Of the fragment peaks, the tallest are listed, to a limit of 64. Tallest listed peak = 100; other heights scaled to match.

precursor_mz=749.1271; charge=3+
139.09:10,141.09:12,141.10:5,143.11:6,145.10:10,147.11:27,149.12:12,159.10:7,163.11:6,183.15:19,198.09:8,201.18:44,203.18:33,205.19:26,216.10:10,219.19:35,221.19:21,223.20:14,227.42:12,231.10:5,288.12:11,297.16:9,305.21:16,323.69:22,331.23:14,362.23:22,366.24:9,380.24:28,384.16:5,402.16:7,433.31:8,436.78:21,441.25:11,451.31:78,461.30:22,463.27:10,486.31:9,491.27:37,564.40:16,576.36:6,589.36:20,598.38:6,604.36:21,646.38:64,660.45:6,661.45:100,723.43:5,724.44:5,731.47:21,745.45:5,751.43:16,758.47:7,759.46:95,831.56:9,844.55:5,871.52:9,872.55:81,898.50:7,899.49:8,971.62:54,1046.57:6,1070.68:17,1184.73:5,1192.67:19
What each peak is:
198.09,int. NT-H2O
216.10,int. NT
231.10,int. TE
288.12,int. TEG
305.21,whole tag
331.23,y3(2+)
362.23,b1
433.31,a2
451.31,y1
461.30,b2
564.40,y2
589.36,b3
646.38,b4
661.45,y3
731.47,a5
759.46,b5
831.56,y5
844.55,a6
872.55,b6
971.62,b7
1070.68,b8
1184.73,b9
Top candidate: (itraq8)-GVQGIIVVNTEGIPIK(itraq8)
Posterior probability: 0.99
Alternatives: n/a
Mods: an iTRAQ 8-plex tag on the N-terminus and an iTRAQ 8-plex tag on K16
Molecular formula: C88[13C]14H177N25[15N]2O28
Intensity explained: 53%
Source protein: Dynein light chain roadblock (DYNLRB1, A0A452F2G4)
Taxon: Capra hircus
Measured neutral mass: 2244.359 Da
Residues the ladder does not order: T10-E11, G12-I13
Probable second peptide in the scan: (itraq8)-GEIFFFK(itraq8) (2+, m/z 748.44): b2 491.27, y2 598.38, b3 604.36, y3 745.45, b4 751.43, b5 898.50

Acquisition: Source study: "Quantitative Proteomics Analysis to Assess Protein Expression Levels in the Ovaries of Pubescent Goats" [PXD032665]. Derived from Capra hircus. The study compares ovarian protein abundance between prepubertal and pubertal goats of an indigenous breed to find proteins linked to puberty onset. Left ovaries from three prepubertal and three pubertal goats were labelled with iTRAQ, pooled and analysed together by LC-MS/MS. Sample conditions: strain: Anhui white goat; material: ovary; itraq mix: prepubertal and pubertal ovaries. Cleavage enzyme: trypsin. Instrument used: Q Exactive HF.